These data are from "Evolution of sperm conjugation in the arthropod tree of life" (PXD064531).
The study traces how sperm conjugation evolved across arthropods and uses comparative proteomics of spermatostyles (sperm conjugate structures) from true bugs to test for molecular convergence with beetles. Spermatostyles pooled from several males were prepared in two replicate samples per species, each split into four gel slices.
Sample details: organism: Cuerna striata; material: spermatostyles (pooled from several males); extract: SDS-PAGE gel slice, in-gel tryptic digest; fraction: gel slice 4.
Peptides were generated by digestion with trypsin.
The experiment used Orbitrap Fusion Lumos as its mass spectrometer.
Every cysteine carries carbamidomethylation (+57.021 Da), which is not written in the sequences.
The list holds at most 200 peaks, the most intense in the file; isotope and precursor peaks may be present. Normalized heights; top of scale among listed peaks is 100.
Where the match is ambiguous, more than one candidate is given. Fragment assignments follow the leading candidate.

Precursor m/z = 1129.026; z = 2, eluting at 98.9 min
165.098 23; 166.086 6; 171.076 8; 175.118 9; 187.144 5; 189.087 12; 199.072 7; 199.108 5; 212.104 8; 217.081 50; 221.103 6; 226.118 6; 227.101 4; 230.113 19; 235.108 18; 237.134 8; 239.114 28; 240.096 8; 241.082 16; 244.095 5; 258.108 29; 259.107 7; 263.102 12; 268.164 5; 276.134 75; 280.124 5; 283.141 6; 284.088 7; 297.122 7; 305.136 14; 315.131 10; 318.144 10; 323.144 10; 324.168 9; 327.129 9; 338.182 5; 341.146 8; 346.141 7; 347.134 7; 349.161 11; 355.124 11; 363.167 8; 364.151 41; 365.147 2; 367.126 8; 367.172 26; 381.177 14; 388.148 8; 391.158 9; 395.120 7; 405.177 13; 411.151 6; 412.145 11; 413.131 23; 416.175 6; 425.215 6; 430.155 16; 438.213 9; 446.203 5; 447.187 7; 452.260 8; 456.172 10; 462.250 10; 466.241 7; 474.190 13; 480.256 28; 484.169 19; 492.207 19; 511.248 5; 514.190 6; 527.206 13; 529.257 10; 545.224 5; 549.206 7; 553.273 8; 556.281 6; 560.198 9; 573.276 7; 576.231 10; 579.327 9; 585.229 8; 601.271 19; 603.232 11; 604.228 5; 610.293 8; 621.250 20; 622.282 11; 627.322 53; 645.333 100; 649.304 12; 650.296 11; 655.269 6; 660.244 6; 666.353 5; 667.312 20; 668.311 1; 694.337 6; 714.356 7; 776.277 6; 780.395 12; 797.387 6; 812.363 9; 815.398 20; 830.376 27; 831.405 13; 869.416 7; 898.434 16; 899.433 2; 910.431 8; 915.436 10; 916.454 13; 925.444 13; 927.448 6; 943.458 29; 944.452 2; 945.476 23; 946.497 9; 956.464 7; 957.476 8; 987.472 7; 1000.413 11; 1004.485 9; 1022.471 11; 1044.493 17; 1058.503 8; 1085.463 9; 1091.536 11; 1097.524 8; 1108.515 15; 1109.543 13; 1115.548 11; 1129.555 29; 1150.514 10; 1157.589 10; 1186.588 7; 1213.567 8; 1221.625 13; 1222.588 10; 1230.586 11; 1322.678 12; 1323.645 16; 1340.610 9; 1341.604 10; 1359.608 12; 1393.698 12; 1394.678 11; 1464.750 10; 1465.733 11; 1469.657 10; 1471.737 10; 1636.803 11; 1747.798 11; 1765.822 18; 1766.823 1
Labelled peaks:
* 166.086 = y1 +F
* 645.333 = y5
* 945.476 = y8 +NSV
* 1221.625 = y10 +LY
* 1322.678 = y11 +T
* 1393.698 = y12 +A
* 1464.750 = y13 +A
* 1636.803 = y15 +GD
* 1765.822 = y16 +E
* 217.081 = b2 +TD
* 364.151 = b3 +F
* 492.207 = b4 +Q
* 621.250 = b5 +E
* 627.322 = y5-H2O
* 1747.798 = y16-H2O
* 199.072 = b2-H2O
* 346.141 = b3-H2O
* 474.190 = b4-H2O
* 603.232 = b5-H2O
* 604.228 = b5-NH3
* 776.277 = b7-NH3
* 189.087 = a2
* 258.108 = int. DAA
* 315.131 = int. QEG
* 324.168 = int. SVH
* 338.182 = int. VHT
* 347.134 = int. YNS-H2O
* 349.161 = int. HTQ-H2O
* 365.147 = int. YNS
* 367.172 = int. HTQ
* 391.158 = int. DFQ
* 405.177 = int. FQE
* 425.215 = int. SVHT
* 430.155 = int. QEGD
* 466.241 = int. VHTQ
* 480.256 = int. HTQI
* 1766.823 = y16+i
Putative peptide: TDFQEGDAATLYNSVHTQIF
P(correct): 99%
Elemental formula: C100H145N25O35
Theoretical neutral mass: 2256.0335 Da
Matched intensity: 34%
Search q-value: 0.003
Neutral mass: 2256.037 Da
Termini: one end was not made by the enzyme